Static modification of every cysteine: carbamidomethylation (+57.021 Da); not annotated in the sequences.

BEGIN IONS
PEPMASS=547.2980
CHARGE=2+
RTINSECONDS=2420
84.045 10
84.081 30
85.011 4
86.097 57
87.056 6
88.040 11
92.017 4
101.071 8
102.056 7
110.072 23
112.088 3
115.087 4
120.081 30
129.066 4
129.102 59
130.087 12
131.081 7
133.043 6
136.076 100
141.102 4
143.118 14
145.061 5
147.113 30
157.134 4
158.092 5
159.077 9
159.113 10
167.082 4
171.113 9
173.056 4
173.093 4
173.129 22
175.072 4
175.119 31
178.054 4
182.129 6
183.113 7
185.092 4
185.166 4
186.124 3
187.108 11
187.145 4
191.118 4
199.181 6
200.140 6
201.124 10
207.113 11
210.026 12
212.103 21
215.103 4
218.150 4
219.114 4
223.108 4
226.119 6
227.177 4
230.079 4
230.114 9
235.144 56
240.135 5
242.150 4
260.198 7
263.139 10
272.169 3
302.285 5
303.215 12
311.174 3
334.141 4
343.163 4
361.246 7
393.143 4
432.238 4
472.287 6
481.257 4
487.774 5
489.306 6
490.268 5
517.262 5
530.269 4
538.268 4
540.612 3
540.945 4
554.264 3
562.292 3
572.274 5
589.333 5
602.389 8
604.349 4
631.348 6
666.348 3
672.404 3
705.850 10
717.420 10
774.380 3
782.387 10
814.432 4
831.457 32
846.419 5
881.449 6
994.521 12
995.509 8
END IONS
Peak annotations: 147.113 y1, 260.198 y2, 361.246 y3, 489.306 y4, 602.389 y5, 717.420 y6, 831.457 y7, 994.521 y8, 263.139 b2, 129.102 y1-18, 130.087 y1-17, 814.432 y7-17, 235.144 a2, 343.163 NDI internal, 393.143 YND internal, 84.045 Q-17 immonium, 84.081 K-17 immonium, 86.097 L/I immonium, 87.056 N immonium, 88.040 D immonium, 101.071 Q immonium, 136.076 Y immonium
Putative peptide: VYNDIQTLK
Match confidence: 0.99
Mods: none
Monoisotopic mass: 1092.5815 Da
Share of listed intensity explained: 48%
Protein: Homoaconitate hydratase, c-terminal part (Esi_0068_0067, D7G5W8)
Precursor neutral mass: 1092.581 Da

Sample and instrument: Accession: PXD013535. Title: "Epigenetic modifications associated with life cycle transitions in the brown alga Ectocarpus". Source species: Ectocarpus siliculosus. The sample: strain: Ec32; material: histones from isolated nuclei; extract: acid-extracted histones, SDS-PAGE gel band, protease digest. Digestion protease: trypsin. MS2 spectra: HCD, acquired on Q Exactive HF-X.